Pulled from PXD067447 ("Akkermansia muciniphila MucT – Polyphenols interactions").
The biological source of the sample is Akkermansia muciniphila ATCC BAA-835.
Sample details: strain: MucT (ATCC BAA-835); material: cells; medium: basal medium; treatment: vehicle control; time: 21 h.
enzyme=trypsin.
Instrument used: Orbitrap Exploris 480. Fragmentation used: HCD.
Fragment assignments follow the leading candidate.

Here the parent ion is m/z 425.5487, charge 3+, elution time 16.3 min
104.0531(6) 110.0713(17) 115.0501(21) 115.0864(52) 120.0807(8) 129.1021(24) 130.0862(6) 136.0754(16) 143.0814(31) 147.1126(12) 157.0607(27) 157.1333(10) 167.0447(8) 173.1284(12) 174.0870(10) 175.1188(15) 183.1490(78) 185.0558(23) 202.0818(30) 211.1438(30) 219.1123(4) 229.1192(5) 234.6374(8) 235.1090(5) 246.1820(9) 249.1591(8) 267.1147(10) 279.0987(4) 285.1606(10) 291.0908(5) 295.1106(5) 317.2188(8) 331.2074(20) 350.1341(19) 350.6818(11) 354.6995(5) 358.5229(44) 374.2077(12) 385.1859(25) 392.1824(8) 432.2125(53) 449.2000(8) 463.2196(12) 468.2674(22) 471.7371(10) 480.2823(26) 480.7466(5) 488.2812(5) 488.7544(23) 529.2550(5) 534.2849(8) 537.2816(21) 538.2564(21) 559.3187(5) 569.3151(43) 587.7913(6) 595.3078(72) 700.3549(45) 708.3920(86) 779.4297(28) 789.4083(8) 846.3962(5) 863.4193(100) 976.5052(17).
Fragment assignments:
175.1188: y1 +R
331.2074: y3 +GV
468.2674: y4 +H
234.6374: y4++
569.3151: y5 +T
285.1606: y5++
700.3549: y6 +M
350.6818: y6++
863.4193: y7 +Y
432.2125: y7++
976.5052: y8 +I
488.7544: y8++
537.2816: y9++ +P
358.5229: y9+++
202.0818: b2 +SN
846.3962: y7-NH3
185.0558: b2-NH3
174.0870: a2
374.2077: internal-PIY
104.0531: Imm-M
110.0713: Imm-H
136.0754: Imm-Y
Interpretation: SNPIYMTHGVR (near certain, 99%)
PTMs: none
Molecular formula: C55H87N17O16S
Monoisotopic mass: 1273.6237 Da
Error: +0.4 ppm
Explained intensity: 43%
Bonds covered: 8 of 10
Source protein: Alpha amylase catalytic region (Amuc_1637, B2UM13)
Residues: 331-341
Species: Akkermansia muciniphila
Order taken from the database: S1-N2, G9-V10
Further peaks fit a co-eluting peptide: AAIDYAVK [z=2] - b2 143.0814, y1 147.1126, y2 246.1820, y3 317.2188, y4 480.2823, y5 595.3078, y6 708.3920, y7 779.4297